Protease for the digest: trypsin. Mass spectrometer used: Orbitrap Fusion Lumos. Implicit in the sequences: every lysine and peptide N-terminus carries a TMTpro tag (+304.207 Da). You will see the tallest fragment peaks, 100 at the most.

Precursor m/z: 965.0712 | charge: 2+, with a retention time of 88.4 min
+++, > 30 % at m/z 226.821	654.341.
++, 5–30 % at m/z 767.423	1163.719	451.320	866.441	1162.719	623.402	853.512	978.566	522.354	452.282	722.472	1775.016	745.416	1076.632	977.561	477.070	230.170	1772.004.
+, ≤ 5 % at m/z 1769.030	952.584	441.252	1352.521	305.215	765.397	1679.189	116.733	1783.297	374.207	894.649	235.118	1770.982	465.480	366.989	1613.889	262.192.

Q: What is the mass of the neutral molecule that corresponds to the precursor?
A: Take the m/z, subtract 1.00728, multiply what remains by 2, and you get 1928.128 Da.

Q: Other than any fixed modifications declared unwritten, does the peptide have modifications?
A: Negative.

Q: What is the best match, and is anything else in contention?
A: FSDIPIVMVTAK - 0.99

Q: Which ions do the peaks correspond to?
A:
ion	m/z
y1	451.320
y2	522.354
y3	623.402
y4	722.472
y5	853.512
y6	952.584
y8	1162.719
b1	452.282
b3	654.341
b4	767.423
b6	977.561
b7	1076.632
int PIVM	441.252
tag ion	305.215

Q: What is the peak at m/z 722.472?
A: m/z 722.472 = y4; the last 4 residues (VTAK), charge 1+.